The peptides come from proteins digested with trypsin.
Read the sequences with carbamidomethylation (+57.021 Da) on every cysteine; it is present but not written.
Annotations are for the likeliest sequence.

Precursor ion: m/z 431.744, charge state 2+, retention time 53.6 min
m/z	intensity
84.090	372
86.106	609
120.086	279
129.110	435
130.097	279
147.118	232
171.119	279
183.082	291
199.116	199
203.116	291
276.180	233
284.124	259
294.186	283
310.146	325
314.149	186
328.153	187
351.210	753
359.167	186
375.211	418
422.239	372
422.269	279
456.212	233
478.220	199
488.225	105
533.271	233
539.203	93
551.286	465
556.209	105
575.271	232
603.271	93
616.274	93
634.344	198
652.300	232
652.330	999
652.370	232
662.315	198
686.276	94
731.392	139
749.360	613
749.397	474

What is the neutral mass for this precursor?
Evaluating 2 × (m/z − 1.00728) gives 861.473 Da.

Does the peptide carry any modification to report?
No, nothing to report.

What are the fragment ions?
m/z 294.19: y2
m/z 351.21: y3
m/z 422.24: y4
m/z 551.29: y5
m/z 652.33: y6
m/z 749.40: y7
m/z 533.27: y5-H2O
m/z 328.15: PTE internal
m/z 456.21: PTEAG internal

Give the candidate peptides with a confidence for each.
LPTEAGFK [99%]